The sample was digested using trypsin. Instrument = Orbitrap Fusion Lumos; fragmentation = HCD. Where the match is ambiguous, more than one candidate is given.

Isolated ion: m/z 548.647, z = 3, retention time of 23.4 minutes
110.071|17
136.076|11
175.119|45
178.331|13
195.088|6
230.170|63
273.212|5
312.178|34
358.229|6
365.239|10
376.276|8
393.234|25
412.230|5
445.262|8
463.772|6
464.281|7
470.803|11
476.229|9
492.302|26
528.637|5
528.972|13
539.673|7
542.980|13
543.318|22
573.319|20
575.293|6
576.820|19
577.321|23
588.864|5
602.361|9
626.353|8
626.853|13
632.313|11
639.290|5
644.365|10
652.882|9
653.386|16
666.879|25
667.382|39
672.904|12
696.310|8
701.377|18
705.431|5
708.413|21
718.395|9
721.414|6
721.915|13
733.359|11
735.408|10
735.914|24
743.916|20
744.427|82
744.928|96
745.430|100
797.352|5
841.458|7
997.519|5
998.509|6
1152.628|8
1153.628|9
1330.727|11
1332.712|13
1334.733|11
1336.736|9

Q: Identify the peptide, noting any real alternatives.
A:
- (tmt)-YVPEQK(tmt)EHR	0.99

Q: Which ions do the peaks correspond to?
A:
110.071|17 [imm(H)]
136.076|11 [imm(Y)]
175.119|45 [y1]
178.331|13 [?]
195.088|6 [?]
230.170|63 [intact tag]
273.212|5 [?]
312.178|34 [y2]
358.229|6 [?]
365.239|10 [a1]
376.276|8 [?]
393.234|25 [b1]
412.230|5 [?]
445.262|8 [?]
463.772|6 [y5++]
464.281|7 [?]
470.803|11 [?]
476.229|9 [?]
492.302|26 [b2]
528.637|5 [?]
528.972|13 [?]
539.673|7 [?]
542.980|13 [?]
543.318|22 [?]
573.319|20 [?]
575.293|6 [?]
576.820|19 [y7++]
577.321|23 [y7++ isotope]
588.864|5 [?]
602.361|9 [b6++]
626.353|8 [y8++]
626.853|13 [y8++ isotope]
632.313|11 [?]
639.290|5 [?]
644.365|10 [?]
652.882|9 [?]
653.386|16 [?]
666.879|25 [b7++]
667.382|39 [b7++ isotope]
672.904|12 [?]
696.310|8 [?]
701.377|18 [?]
705.431|5 [?]
708.413|21 [?]
718.395|9 [b4]
721.414|6 [?]
721.915|13 [?]
733.359|11 [?]
735.408|10 [b8++]
735.914|24 [?]
743.916|20 [?]
744.427|82 [?]
744.928|96 [?]
745.430|100 [?]
797.352|5 [?]
841.458|7 [internal PEQK(tmt)E]
997.519|5 [?]
998.509|6 [?]
1152.628|8 [y7]
1153.628|9 [y7 isotope]
1330.727|11 [?]
1332.712|13 [?]
1334.733|11 [?]
1336.736|9 [?]

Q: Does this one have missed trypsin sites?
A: 1; cleavage was missed after K6.